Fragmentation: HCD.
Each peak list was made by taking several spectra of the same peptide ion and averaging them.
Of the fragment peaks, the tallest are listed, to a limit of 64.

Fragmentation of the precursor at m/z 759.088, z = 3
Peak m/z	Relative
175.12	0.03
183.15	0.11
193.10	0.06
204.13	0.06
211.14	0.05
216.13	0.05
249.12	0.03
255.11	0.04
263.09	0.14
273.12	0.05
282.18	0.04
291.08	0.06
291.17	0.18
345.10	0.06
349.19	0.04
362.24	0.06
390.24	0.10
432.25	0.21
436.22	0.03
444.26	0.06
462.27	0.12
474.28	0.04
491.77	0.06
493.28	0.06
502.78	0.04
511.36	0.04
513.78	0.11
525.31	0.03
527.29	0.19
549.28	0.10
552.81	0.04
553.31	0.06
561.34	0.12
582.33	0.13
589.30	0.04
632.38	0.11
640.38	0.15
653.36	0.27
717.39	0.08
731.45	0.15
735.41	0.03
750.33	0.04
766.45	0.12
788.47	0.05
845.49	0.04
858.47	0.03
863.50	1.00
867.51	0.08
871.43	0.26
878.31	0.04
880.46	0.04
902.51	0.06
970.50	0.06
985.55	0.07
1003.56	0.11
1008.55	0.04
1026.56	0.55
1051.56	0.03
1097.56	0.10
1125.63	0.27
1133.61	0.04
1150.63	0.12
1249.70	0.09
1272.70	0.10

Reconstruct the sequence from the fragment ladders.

Taking the precursor at m/z 759.088 with its charge of 3+, we get a neutral mass of 2274.242 Da.

y ions: C-terminus first, starting mass water plus a proton (19.018):
y ion 362.24: +343.22 = unidentified residues
y ion 525.31: +163.07 = Y
y ion 582.33: +57.02 = G
y ion 653.36: +71.03 = A
y ion 766.45: +113.09 = L/I
y ion 863.50: +97.05 = P
y ion 1026.56: +163.06 = Y
y ion 1125.63: +99.07 = V
y ion 1272.70: +147.07 = F
Remaining mass between the last y ion and MH+: 1002.55 = unidentified residues

b ions read from the N-terminal end; the starting point is a proton (1.007):
b ion 349.19: +348.18 = unidentified residues
b ion 462.27: +113.08 = L/I
b ion 561.34: +99.07 = V
b ion 632.38: +71.04 = A
b ion 731.45: +99.07 = V
b ion 788.47: +57.02 = G
b ion 902.51: +114.04 = N
b ion 1003.56: +101.05 = T
b ion 1150.63: +147.07 = F
b ion 1249.70: +99.07 = V

Combined: (348.18 Da)LVAVGNTFVYPLAGY(343.22 Da). These steps give only the mass of each gap. Any L could be I.

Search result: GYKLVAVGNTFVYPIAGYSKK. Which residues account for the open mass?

348.18 = GYK (calculated 348.180)
343.22 = SKK (calculated 343.222)
The peptide's calculated mass is 2274.241 Da.

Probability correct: 99%
Explained peaks:
- y(3)+, 362.24
- y(4)+, 525.31
- y(5)+, 582.33
- y(6)+, 653.36
- y(7)+, 766.45
- y(8)+, 863.50
- y(8)++, 432.25
- y(9)+, 1026.56
- y(9)++, 513.78
- y(10)+, 1125.63
- y(11)+, 1272.70
- b(3)+, 349.19
- b(4)+, 462.27
- b(5)+, 561.34
- b(6)+, 632.38
- b(7)+, 731.45
- b(8)+, 788.47
- b(9)+, 902.51
- b(10)+, 1003.56
- b(11)+, 1150.63
- b(12)+, 1249.70
- y(8)-H2O+, 845.49
- y(9)-H2O+, 1008.55
- b(4)-H2O+, 444.26
- b(10)-H2O+, 985.55
- b(10)-H2O++, 493.28
- b(11)-NH3+, 1133.61
- a(2)+, 193.10
- internal PI-CO, 183.15
- internal PI, 211.14
- internal SK, 216.13
- internal TF, 249.12
- internal GNT-H2O, 255.11
- internal GNT, 273.12
- internal PIA, 282.18
- internal GYSK, 436.22
- internal PIAGYS, 589.30